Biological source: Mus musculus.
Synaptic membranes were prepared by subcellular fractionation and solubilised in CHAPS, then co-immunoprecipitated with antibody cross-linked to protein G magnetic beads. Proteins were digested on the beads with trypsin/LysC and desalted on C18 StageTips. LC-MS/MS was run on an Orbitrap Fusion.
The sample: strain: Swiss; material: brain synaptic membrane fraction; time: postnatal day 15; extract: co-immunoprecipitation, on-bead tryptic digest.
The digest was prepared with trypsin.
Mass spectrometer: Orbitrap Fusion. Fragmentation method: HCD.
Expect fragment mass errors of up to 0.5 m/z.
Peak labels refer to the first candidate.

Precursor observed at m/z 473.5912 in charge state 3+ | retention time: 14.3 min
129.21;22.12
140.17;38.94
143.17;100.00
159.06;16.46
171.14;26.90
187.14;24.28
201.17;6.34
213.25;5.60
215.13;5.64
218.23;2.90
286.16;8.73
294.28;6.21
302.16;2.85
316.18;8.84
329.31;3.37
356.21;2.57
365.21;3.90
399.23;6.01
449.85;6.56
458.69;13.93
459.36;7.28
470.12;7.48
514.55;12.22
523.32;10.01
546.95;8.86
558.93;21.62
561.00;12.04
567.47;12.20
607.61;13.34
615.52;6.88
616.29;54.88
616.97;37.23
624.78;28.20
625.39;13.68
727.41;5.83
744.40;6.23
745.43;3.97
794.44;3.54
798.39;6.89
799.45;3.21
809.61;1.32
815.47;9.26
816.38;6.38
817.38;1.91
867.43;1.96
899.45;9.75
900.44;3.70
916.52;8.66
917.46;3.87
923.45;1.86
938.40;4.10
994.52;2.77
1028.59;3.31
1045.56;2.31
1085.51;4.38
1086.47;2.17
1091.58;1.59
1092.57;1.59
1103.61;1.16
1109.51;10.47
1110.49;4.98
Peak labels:
  567.47 y9 2+
  616.97 y10 2+ +V
  187.14 b2 +SV
  286.16 b3 +V
  459.36 b8 2+
  1045.56 b9 +Q
  523.32 b9 2+
  558.93 b10 2+ +A
  129.21 y1-H2O
  356.21 y3-H2O
  916.52 y7-NH3
  744.40 b7-NH3
  899.45 b8-H2O
  514.55 b9-H2O 2+
  159.06 a2
Proposed peptide: SVVEAM(+15.99)QRQARK - 80%; or something else - 20%
Measured neutral mass: 1417.752 Da